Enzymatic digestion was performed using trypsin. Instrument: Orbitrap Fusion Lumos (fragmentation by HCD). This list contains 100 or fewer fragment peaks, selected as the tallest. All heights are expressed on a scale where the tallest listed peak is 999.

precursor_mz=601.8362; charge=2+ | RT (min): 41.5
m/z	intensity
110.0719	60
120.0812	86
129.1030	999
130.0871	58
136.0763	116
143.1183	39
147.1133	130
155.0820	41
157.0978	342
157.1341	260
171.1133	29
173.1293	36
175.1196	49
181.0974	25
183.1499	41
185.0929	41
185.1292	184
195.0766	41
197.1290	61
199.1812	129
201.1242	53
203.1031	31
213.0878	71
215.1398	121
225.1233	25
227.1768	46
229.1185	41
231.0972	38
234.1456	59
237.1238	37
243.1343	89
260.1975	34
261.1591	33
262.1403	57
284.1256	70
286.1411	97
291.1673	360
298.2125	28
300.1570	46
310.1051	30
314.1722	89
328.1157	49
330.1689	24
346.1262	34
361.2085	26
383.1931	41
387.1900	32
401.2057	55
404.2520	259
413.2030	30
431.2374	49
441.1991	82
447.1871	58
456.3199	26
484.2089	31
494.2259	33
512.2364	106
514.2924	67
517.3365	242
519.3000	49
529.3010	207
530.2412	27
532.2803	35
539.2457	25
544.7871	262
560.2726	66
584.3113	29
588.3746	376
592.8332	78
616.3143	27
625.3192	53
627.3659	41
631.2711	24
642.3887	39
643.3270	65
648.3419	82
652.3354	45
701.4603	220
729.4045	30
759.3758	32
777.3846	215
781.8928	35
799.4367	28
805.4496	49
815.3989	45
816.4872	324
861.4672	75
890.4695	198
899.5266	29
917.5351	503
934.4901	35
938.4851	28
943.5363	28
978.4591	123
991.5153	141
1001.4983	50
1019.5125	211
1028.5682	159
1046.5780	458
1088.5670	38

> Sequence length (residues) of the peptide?
12 amino acid residues.

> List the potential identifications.
1) GVETDLALIGSK, probability 0.99

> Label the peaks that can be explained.
| m/z | ion |
|---|---|
| 129.1030 | a2 |
| 917.5351 | y9 |
| 1046.5780 | y10 |
| 588.3746 | y6 |
| 291.1673 | y3 |
| 157.0978 | b2 |
| 816.4872 | y8 |
| 157.1341 | internal LA-CO |
| 404.2520 | y4 |
| 517.3365 | y5 |
| 701.4603 | y7 |
| 185.1292 | internal LA |
| 1028.5682 | y10-H2O |
| 147.1133 | y1 |
| 199.1812 | internal LI-CO |
| 286.1411 | b3 |
| 592.8332 | p-H2O^2 |
| 213.0878 | internal ET-H2O |
| 234.1456 | y2 |
| 130.0871 | y1-NH3 |
| 401.2057 | internal TDLA |
| 201.1242 | internal VE-CO |
| 328.1157 | internal ETD-H2O |
| 300.1570 | internal DLA |
| 227.1768 | internal LI |
| 229.1185 | internal VE |
| 143.1183 | internal IG-CO |
| 231.0972 | internal ET |
| 346.1262 | internal ETD |
| 387.1900 | b4 |
| 484.2089 | b5-H2O |
| 203.1031 | internal ET-CO |
| 899.5266 | y9-H2O |
| 171.1133 | internal IG |
| 298.2125 | internal LAL |
| 330.1689 | internal VET |

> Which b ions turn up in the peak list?
b2, b3 and b4.